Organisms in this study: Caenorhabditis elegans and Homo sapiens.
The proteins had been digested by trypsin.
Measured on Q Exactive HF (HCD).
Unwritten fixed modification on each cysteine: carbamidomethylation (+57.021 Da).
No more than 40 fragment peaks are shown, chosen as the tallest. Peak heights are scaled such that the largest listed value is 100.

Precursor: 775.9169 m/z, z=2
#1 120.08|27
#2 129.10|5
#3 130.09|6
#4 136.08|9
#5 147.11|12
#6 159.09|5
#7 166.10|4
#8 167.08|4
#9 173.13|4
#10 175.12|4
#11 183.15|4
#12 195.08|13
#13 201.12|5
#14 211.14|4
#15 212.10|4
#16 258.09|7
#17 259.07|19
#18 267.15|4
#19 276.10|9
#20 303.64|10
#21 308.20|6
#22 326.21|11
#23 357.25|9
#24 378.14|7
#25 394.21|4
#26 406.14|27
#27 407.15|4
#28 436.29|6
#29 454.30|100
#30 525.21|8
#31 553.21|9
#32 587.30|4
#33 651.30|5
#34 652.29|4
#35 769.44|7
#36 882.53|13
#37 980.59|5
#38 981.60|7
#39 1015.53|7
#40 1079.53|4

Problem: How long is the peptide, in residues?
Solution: It contains 13 residues.

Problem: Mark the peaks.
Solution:
- 147.11: y_1 +K
- 357.25: y_3 +PI
- 454.30: y_4 +P
- 769.44: y_7 +SLD
- 882.53: y_8 +I
- 981.60: y_9 +V
- 276.10: b_2 +QM[Oxidation]
- 129.10: y_1-H2O
- 130.09: y_1-NH3
- 436.29: y_4-H2O
- 212.10: b_2-CH4SO
- 258.09: b_2-H2O
- 259.07: b_2-NH3
- 406.14: b_3-NH3
- 553.21: b_4-NH3
- 651.30: b_5-H2O
- 652.29: b_5-NH3
- 1079.53: b_9-H2O
- 173.13: int(IS-CO)
- 183.15: int(PI-CO)
- 201.12: int(IS)
- 211.14: int(PI)
- 308.20: int(PPI)
- 394.21: int(FFV)
- 120.08: imm F

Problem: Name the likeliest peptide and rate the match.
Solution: QM[Oxidation]FFVISLDPPIK
Match probability: 99%
Could also be: nothing close